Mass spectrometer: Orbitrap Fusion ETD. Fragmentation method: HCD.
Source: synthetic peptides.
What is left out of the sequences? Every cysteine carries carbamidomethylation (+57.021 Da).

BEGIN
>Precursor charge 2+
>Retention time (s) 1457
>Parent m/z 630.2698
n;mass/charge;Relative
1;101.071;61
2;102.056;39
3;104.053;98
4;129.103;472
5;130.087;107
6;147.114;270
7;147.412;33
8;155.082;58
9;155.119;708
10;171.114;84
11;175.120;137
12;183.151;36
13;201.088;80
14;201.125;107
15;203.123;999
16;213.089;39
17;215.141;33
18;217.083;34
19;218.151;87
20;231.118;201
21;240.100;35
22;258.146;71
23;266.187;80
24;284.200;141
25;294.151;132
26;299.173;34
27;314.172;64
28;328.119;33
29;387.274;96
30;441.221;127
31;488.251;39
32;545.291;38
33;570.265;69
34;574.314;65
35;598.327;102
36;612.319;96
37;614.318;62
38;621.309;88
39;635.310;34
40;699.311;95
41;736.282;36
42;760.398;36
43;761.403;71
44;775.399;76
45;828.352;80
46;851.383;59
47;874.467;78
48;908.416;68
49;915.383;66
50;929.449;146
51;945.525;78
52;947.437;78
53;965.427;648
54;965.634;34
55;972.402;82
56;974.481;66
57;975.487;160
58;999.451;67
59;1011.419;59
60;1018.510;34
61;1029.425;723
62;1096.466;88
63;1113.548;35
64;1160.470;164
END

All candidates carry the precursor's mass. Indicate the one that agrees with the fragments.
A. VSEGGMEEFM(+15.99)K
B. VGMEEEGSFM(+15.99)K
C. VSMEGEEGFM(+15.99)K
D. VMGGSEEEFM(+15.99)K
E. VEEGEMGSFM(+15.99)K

Chosen: D (VMGGSEEEFM(+15.99)K). A count of matched b and y ions gives 6 for A, 5 for B, 4 for C, 11 for D and 4 for E.

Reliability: confident, 99%
Peaks accounted for: 203.123 = a2, 1029.425 = y9, 965.427 = y9-CH4SO, 129.103 = y1-H2O, 147.114 = y1, 231.118 = b2, 1160.470 = y10, 294.151 = y2, 441.221 = y3, 130.087 = y1-NH3, 104.053 = imm. M, 699.311 = y5, 1096.466 = y10-CH4SO, 972.402 = y8, 828.352 = y6, 570.265 = y4, 908.416 = y8-CH4SO, 915.383 = y7, 851.383 = y7-CH4SO, 1011.419 = y9-H2O, 102.056 = imm. E, 635.310 = y5-CH4SO